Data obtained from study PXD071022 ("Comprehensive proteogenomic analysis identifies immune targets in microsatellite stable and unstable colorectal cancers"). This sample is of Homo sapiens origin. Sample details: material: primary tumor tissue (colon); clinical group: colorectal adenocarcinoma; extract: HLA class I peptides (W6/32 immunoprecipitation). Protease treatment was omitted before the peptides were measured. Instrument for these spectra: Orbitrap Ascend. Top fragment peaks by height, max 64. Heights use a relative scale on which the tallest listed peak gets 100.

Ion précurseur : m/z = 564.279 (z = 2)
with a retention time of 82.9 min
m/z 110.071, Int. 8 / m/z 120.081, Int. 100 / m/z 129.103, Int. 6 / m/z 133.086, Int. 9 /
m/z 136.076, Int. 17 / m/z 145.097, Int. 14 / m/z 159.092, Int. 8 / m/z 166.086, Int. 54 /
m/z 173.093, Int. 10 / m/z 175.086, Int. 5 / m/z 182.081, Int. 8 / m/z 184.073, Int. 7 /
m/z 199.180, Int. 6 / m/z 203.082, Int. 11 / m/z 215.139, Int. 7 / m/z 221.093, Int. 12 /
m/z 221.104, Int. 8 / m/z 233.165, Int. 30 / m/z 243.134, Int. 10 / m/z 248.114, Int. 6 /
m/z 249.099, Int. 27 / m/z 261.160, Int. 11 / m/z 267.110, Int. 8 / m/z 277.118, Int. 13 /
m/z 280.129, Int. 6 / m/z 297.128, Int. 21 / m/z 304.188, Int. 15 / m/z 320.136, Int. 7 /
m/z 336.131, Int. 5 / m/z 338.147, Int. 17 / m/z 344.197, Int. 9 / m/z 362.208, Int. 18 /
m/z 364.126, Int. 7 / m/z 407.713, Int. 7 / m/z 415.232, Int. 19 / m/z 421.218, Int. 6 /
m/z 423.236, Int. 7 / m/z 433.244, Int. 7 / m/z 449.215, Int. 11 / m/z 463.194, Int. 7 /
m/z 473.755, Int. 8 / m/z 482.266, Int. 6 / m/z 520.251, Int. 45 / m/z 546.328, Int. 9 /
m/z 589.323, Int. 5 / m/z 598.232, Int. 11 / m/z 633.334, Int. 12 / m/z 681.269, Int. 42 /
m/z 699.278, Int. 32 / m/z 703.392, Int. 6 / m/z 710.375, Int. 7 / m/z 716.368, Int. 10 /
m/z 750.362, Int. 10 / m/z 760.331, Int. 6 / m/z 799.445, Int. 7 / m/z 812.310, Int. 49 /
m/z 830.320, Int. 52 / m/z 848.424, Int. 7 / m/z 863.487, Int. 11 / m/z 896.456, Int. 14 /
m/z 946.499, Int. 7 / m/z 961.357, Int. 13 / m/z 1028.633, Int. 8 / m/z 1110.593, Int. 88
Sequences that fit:
1. (pyro)-QHSLAITNNF (prob. 99%)
Modifications: cyclisation to pyroglutamate on the N-terminus | Molecular formula: C50H74N14O16 | Calculated mass: 1126.5407 Da | Matched intensity: 29% | Bond coverage: 7 of 9 | Protein: Dedicator of cytokinesis protein 10 (DOCK10, Q96BY6) | Protein positions: 1629-1638 | Organism: Homo sapiens | Stretches of unproven order: Q1-H2, T7-N8
Identified fragments:
110.07 imm(H)
120.08 imm(F)
166.09 y_1
221.10 a_2
249.10 b_2
280.13 y_2
336.13 b_3
421.22 a_4
449.22 b_4
520.25 b_5
633.33 b_6
716.37 b_7-H2O
848.42 b_8
Further peaks fit a co-eluting peptide: EHAMETMMF [z=2] - b_2 267.11, y_2 297.13, b_3 338.15, b_5 598.23, b_6 699.28, b_7 830.32, b_8 961.36